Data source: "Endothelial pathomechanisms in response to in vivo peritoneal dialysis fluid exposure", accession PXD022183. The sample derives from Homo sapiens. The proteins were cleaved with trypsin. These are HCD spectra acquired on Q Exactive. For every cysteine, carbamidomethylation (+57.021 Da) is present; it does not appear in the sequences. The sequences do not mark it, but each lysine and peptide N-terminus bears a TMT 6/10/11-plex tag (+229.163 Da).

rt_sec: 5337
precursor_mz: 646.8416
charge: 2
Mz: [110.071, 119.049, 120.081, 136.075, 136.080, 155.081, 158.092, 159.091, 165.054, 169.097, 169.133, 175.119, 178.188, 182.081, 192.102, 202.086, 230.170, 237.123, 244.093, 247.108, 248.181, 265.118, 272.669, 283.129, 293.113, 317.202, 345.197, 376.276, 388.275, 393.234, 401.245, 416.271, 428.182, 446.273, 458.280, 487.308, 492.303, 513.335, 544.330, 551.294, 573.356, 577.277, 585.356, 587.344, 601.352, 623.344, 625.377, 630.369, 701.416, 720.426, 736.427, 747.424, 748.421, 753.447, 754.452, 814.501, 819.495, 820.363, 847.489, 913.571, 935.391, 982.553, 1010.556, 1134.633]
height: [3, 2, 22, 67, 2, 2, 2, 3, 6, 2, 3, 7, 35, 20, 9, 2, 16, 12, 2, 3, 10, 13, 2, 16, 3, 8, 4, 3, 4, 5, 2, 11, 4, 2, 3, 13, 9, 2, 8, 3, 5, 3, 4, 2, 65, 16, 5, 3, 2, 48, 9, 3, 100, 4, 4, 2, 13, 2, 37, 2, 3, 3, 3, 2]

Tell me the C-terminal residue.
It is tyrosine (Y).

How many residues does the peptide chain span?
Number of residues: 10.

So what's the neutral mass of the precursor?
Evaluating 2 × (m/z − 1.00728) gives 1291.669 Da.

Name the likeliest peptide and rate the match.
- SVAGGFVYTY	near certain, 99%

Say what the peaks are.
ion	m/z
b6+	748.421
Imm-Y	136.075
b5+	601.352
a6+	720.426
b7+	847.489
Imm-F	120.081
y1+	182.081
whole tag	230.170
y2+	283.129
a7+	819.495
b3+	487.308
y2-H2O+	265.118
b2+	416.271
b1+	317.202
b4+	544.330
a5+	573.356
y3-H2O+	428.182
a2+	388.275
a8+	982.553
b8+	1010.556

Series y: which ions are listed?
y1 and y2.

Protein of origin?
Splicing factor 3B subunit 3 (SF3B3, Q15393), residues 919 to 928.

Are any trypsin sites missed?
Zero.